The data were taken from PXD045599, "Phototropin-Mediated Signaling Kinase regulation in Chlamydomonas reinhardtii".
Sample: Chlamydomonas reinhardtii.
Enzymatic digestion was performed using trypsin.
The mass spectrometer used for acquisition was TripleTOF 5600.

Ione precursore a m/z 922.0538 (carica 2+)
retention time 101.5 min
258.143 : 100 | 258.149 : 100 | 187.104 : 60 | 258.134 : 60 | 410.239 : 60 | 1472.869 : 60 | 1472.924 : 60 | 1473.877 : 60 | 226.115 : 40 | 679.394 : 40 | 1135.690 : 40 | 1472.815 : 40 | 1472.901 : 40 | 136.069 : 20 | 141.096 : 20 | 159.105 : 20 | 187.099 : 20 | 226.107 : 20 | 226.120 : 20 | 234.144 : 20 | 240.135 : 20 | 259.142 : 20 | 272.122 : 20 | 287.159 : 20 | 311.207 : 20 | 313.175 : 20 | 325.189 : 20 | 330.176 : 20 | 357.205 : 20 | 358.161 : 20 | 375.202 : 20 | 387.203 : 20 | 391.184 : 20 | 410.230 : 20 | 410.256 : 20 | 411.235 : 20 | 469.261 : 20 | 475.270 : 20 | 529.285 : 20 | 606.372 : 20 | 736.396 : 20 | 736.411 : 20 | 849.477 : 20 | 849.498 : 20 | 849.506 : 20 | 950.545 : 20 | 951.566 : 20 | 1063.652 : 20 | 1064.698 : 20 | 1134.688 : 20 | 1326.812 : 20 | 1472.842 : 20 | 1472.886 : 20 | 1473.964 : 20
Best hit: SVALPGALALTIGGFVAASK
Probability correct: 0.90
Mass error: +17.1 ppm
Explained intensity: 25%
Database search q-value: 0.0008
Protein match: Cytochrome b6-f complex subunit petO, chloroplastic (PETO, Q9LLC6)
Position in protein: 116-135
Order not fixed by the main ion series: S1-V2, P5-T11, G13-A18, S19-K20
Annotated peaks: 187.104 b2, 226.120 int(PGA), 234.144 y2, 240.135 b3-H2O, 258.143 b3, 375.202 int(IGGF), 410.239 int(PGALA), 679.394 y15-H2O 2+, 736.396 y8, 849.477 y9, 1472.842 y16